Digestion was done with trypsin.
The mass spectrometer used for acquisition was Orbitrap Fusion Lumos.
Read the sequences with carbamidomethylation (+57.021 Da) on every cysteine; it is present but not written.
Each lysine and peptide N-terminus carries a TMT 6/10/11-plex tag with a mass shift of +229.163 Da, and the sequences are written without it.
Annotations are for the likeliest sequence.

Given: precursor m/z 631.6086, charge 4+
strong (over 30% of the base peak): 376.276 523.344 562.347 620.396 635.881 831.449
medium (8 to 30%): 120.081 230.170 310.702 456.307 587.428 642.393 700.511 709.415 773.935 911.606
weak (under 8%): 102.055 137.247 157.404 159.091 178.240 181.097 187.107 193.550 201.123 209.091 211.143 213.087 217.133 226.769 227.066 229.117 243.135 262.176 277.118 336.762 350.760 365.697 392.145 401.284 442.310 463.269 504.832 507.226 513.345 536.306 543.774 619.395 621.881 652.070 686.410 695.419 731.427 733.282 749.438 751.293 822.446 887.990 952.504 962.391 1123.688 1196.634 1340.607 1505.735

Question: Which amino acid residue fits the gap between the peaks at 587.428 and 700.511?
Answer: Between the peaks lies a gap of 113.083, matching leucine or isoleucine (L/I), for which the residue mass is 113.084.

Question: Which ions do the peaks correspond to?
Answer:
| m/z | ion |
|---|---|
| 376.276 | y1 +K |
| 523.344 | y2 +F |
| 262.176 | y2++ |
| 620.396 | y3 +P |
| 310.702 | y3++ |
| 749.438 | y4 +E |
| 587.428 | b1 +K |
| 700.511 | b2 +I |
| 350.760 | b2++ |
| 911.606 | b4 +PN |
| 456.307 | b4++ |
| 504.832 | b5++ +P |
| 1123.688 | b6 +D |
| 562.347 | b6++ |
| 635.881 | b7++ +F |
| 709.415 | b8++ +F |
| 773.935 | b9++ +E |
| 831.449 | b10++ +D |
| 887.990 | b11++ +L |
| 952.504 | b12++ +E |
| 731.427 | y4-H2O |
| 822.446 | b10-H2O++ |
| 201.123 | internal DL-CO |
| 211.143 | internal IP |
| 213.087 | internal PD |
| 229.117 | internal DL |
| 243.135 | internal LE |
| 277.118 | internal FE |
| 392.145 | internal FED |
| 507.226 | internal PDFF |
| 751.293 | internal PDFFED |
| 102.055 | immonium E |
| 120.081 | immonium F |
| 230.170 | tag ion |

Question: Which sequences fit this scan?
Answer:
1. KIPNPDFFEDLEPFK (prob. 99%)